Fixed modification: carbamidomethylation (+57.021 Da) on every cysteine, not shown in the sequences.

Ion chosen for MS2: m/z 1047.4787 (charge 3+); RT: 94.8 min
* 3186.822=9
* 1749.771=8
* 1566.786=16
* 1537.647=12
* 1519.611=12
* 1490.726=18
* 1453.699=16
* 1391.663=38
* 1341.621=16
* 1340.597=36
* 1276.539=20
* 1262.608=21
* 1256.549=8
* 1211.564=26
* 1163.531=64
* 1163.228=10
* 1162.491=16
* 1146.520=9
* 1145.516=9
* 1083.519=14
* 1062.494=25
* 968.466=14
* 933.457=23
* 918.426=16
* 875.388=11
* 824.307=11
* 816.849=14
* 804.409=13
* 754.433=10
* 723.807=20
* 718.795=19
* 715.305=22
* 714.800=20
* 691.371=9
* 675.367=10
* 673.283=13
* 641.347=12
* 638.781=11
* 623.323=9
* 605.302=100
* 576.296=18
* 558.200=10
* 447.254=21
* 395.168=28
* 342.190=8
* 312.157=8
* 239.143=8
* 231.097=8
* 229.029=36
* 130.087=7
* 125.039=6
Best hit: HGAEPLPSEDENCTLVEVTEEEVENSVK - 0.99
Theoretical neutral mass: 3139.4139 Da | Backbone bonds with an ion: 17 of 27 | From protein: Calcium/calmodulin-dependent protein kinase kinase 2 (CAMKK2, Q96RR4)
Matched peaks: 447.254 y4 | 576.296 y5 | 675.367 y6 | 804.409 y7 | 933.457 y8 | 1062.494 y9 | 1163.531 y10 | 1262.608 y11 | 1391.663 y12 | 1490.726 y13 | 395.168 b4 | 605.302 b6 | 918.426 b9 | 1162.491 b11 | 1276.539 b12 | 638.781 b12^2 | 718.795 b13^2 | 1537.647 b14 | 1749.771 b16 | 875.388 b16^2 | 130.087 y1-NH3 | 1145.516 y10-H2O | 1146.520 y10-NH3 | 1519.611 b14-H2O | 816.849 b15-H2O^2 | 231.097 internal-TE | 558.200 internal-PSEDE

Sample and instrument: The material is from Homo sapiens. Conditions of this sample: material: frontal cortex; clinical group: Alzheimer's disease. The proteins were cleaved with trypsin. Mass spectrometer Orbitrap Eclipse, fragmentation HCD.